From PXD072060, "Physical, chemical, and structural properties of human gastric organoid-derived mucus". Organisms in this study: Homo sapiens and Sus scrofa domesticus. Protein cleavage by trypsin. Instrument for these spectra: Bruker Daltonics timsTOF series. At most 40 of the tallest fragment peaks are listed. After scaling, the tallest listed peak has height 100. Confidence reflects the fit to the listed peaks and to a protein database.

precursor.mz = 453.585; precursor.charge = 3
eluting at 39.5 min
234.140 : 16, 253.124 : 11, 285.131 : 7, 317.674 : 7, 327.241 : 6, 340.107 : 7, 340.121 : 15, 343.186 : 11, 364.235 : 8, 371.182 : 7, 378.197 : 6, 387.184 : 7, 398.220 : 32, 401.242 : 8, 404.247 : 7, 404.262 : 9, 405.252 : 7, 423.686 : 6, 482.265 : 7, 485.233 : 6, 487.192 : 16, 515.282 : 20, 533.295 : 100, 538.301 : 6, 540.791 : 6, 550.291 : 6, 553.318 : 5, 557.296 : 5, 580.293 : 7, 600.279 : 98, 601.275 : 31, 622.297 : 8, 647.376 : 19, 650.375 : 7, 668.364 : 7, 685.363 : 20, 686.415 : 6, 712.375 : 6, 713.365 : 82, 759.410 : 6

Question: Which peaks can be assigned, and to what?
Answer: 398.220 is b3, 404.247 is y4, 487.192 is internal FHSD, 515.282 is y5-H2O, 533.295 is y5, 540.791 is y10-H2O²⁺, 600.279 is b5, 713.365 is b6

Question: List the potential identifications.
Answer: {"LFHSDLIEGLSK": 0.99}

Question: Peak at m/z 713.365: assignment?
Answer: The ion b6 gives the peak at m/z 713.365; it corresponds to the first 6 residues (LFHSDL), charge 1+.

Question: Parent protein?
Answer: Fatty acid 2-hydroxylase (FA2H, Q7L5A8, Homo sapiens), residues 155 to 166.

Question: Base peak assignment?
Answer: What appears at m/z 533.295 is y5, namely the last 5 residues (EGLSK), charge 1+.